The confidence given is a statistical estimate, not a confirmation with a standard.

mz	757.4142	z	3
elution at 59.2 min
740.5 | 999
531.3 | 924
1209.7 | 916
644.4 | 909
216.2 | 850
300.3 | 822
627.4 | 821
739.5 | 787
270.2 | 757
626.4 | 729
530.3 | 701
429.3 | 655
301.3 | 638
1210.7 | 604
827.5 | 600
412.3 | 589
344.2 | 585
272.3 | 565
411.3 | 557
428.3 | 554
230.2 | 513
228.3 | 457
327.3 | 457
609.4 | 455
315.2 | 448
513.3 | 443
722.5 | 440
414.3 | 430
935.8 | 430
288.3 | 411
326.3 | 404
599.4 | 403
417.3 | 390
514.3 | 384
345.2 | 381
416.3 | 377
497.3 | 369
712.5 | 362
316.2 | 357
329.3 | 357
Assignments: {"827.5": "y7", "1209.7": "y11", "935.8": "y18(2+)", "288.3": "b3 +SSI", "531.3": "b11(2+)", "722.5": "b15(2+)", "1210.7": "y11 iso1"}
Suggested sequence: SSILSAISSSKPTIAPYAFTTK
Confidence in the match: tentative, 60%
Neutral mass: 2269.221 Da

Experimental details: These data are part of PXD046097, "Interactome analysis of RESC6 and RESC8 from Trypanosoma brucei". Derived from Trypanosoma brucei. Protein cleavage by trypsin. Instrument: Orbitrap Fusion Lumos; fragmentation: HCD. Expect fragment mass errors of up to 0.5 m/z.